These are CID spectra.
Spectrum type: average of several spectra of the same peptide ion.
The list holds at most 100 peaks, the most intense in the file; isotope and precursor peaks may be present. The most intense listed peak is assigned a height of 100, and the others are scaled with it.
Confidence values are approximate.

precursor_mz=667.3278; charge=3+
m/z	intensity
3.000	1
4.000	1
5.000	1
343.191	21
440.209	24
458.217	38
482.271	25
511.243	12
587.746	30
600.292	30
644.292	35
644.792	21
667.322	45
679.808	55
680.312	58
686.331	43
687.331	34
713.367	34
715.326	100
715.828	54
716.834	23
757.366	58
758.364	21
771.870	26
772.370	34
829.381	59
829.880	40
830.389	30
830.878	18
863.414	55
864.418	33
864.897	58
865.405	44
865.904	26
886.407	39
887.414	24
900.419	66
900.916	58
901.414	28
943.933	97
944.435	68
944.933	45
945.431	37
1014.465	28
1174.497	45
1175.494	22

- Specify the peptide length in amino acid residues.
  A total of 19 residues.

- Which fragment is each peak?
  482.271 y4, 686.331 y6 +GM(+15.99), 757.366 y7 +A, 886.407 y8 +E, 1014.465 y9 +Q, 1174.497 y10 +C(+57.02), 587.746 y10++, 644.292 y11++ +I, 679.808 y12++ +A, 715.326 y13++ +A, 771.870 y14++ +I, 829.381 y15++ +D, 864.897 y16++ +A, 900.419 y17++ +A, 943.933 y18++ +S, 343.191 b4, 458.217 b5 +D, 713.367 b8 +IAA, 440.209 b5-H2O, 667.322 precursor+++, 644.792 y11++ isotope, 680.312 y12++ isotope, 687.331 y6 isotope, 715.828 y13++ isotope, 758.364 y7 isotope, 772.370 y14++ isotope, 829.880 y15++ isotope, 830.389 y15++ 2nd isotope, 830.878 y15++ 3rd isotope, 865.405 y16++ isotope, 865.904 y16++ 2nd isotope, 887.414 y8 isotope, 900.916 y17++ isotope, 901.414 y17++ 2nd isotope, 944.435 y18++ isotope, 944.933 y18++ 2nd isotope, 945.431 y18++ 3rd isotope, 1175.494 y10 isotope

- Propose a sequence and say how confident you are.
  ISAADIAAIC(+57.02)QEAGM(+15.99)HAVR
Confidence: near certain, 99%
Lower-ranked matches: none close

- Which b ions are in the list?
  b4, b5 and b8.